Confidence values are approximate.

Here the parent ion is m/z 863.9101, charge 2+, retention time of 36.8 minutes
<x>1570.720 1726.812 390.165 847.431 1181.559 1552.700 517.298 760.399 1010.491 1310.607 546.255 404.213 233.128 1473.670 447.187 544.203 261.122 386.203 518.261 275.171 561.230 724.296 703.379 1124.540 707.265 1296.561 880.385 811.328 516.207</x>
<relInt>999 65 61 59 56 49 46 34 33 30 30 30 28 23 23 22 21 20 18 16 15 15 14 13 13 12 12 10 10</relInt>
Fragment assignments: y2 275.171 | y3 404.213 | y4 517.298 | y5 703.379 | y6 760.399 | y7 847.431 | y8 1010.491 | y9 1124.540 | y10 1181.559 | y11 1310.607 | y12 1473.670 | y13 1570.720 | b5 546.255 | b8 880.385 | y3-H2O 386.203 | y13-H2O 1552.700 | a5 518.261 | parent 1726.812 | int. PY-CO 233.128 | int. PY 261.122 | int. PYE 390.165 | int. PYEG 447.187 | int. PYEGN 561.230 | int. PYEGNY 724.296
Top candidate: GVPYEGNYSGWLEQK - 99%
Mods: none; Calculated monoisotopic mass: 1725.7999 Da; Bonds covered: 12 of 14; Source protein: Energy-dependent translational throttle protein EttA (ettA, A0A0H3CA59); Protein positions: 235-249; Organism: Caulobacter vibrioides; Order taken from the database: G1-V2, Q14-K15

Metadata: The sample is from Caulobacter vibrioides NA1000. The digest was prepared with trypsin. Note that the instrument was timsTOF Pro.